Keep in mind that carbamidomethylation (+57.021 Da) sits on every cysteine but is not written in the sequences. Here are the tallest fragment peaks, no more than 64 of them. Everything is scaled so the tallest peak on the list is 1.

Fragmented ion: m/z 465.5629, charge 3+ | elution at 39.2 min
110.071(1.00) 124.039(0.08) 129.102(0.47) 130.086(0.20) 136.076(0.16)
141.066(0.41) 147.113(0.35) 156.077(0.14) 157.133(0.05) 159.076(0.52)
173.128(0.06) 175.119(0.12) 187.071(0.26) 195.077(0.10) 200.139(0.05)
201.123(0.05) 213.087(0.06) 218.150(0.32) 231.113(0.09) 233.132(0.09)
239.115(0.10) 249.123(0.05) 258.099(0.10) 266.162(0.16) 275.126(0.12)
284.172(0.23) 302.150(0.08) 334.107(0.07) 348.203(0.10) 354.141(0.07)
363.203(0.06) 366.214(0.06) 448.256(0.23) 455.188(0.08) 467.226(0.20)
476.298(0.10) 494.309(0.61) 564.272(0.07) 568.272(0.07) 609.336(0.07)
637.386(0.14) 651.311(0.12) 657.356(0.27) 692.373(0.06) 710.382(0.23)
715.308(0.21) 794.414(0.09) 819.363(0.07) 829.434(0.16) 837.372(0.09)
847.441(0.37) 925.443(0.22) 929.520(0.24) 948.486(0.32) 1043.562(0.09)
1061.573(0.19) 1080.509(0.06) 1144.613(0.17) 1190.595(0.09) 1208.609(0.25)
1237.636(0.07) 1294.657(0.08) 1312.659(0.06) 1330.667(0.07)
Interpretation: GEM[+15.9949]LTHTDPLHK (confident)
Modified residues: oxidation on M3 | Elemental formula: C59H95N17O20S | Calculated monoisotopic mass: 1393.6660 Da | Precursor mass error: +0.6 ppm | Bond coverage: 9 of 11 | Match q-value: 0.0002 | Measured neutral mass: 1393.667 Da | Specificity: one end was not made by the enzyme
Peak assignments:
ion	m/z
immonium H	110.071
y1-H2O+	129.102
y1-NH3+	130.086
y1+	147.113
a2+	159.076
b2+	187.071
internal-DP	213.087
internal-TH	239.115
y2-H2O+	266.162
y2+	284.172
b3+	334.107
internal-PLH	348.203
internal-HTD	354.141
internal-THTD	455.188
y4-H2O+	476.298
y4+	494.309
y5+	609.336
y6-H2O+	692.373
y6+	710.382
y7-H2O+	829.434
b8-CH4SO+	837.372
y7+	847.441
y8+	948.486
y9-H2O+	1043.562
y9+	1061.573
y10-CH4SO+	1144.613
y10-H2O+	1190.595
y10+	1208.609

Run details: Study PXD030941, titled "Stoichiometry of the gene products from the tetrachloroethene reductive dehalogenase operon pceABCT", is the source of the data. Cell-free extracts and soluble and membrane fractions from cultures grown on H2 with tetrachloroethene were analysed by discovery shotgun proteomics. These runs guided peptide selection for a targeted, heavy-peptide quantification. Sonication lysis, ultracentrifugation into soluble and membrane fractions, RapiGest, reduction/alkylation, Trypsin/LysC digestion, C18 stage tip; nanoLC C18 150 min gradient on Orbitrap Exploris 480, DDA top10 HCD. The proteins were cleaved with trypsin. Source instrument: Orbitrap Exploris 480.